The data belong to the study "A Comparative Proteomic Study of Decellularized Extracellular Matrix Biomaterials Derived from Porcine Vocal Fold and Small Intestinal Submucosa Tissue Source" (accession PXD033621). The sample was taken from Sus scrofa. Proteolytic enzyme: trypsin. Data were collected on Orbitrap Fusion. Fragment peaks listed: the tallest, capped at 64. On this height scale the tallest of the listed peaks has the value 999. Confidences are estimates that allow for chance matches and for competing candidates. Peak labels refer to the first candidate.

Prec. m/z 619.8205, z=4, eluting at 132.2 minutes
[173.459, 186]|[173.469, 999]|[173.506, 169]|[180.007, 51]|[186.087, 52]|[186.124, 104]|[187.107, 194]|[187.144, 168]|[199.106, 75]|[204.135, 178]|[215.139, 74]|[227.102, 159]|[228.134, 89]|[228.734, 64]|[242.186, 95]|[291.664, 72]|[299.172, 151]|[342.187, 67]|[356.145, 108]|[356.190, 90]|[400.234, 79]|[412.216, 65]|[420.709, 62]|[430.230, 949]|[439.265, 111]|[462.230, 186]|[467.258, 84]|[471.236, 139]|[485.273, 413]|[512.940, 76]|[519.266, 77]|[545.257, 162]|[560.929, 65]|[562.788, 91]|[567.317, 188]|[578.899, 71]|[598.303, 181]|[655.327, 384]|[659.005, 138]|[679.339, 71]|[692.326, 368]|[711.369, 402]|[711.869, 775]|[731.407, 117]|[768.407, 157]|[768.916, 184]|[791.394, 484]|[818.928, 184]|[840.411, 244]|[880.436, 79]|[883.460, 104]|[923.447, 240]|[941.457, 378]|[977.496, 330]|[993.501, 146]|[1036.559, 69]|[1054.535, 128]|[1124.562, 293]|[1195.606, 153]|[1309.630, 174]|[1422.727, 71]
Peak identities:
| m/z | ion |
|---|---|
| 430.230 | y4 |
| 711.869 | y12²⁺ |
| 791.394 | y7 |
| 485.273 | b5 |
| 711.369 | b7 |
| 655.327 | y11²⁺ |
| 941.457 | b9 |
| 692.326 | y6 |
| 977.496 | y8 |
| 1124.562 | y9 |
| 840.411 | b8 |
| 923.447 | b9-H2O |
| 187.107 | y2-NH3 |
| 462.230 | b9-H2O²⁺ |
| 818.928 | y14²⁺ |
| 598.303 | y10²⁺ |
| 204.135 | y2 |
| 187.144 | internal TI-CO |
| 545.257 | y5 |
| 227.102 | internal PE |
| 768.407 | y13²⁺ |
| 1195.606 | y10 |
| 299.172 | internal LNA |
| 471.236 | b9²⁺ |
| 1054.535 | b10 |
| 356.145 | internal PEE |
| 883.460 | y15²⁺ |
| 186.124 | y2-H2O |
| 242.186 | b2 |
| 562.788 | y9²⁺ |
| 356.190 | b7²⁺ |
| 228.134 | internal LN |
| 467.258 | b5-H2O |
| 519.266 | b10-NH3²⁺ |
| 199.106 | internal PE-CO |
| 215.139 | internal TI |
| 291.664 | b6²⁺ |
| 1422.727 | y12 |
| 412.216 | y4-H2O |
| 420.709 | b8²⁺ |
| 186.087 | internal NA |
What it could be:
1. LKGADPEETILNAFK[+58.0055]VFDPEGK	0.75
Observed mass: 2475.253 Da